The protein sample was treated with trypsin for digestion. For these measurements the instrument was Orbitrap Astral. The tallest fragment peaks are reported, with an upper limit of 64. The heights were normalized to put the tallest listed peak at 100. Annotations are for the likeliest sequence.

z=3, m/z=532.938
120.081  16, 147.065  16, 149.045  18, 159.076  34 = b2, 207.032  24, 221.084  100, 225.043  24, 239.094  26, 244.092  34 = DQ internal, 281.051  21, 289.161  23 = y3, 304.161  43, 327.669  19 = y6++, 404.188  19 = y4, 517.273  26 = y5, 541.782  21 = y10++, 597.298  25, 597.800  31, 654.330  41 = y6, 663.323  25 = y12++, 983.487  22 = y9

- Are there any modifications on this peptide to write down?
  No reportable modification.

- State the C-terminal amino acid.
  It is arginine (R).

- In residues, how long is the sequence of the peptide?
  Its length is 15 residues.

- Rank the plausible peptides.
  TGLDQVTDLHLDGGR [99%]

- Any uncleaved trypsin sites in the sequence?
  There are none.

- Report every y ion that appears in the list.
  y3, y4, y5, y6, y9, y10 and y12.

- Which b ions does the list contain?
  b2.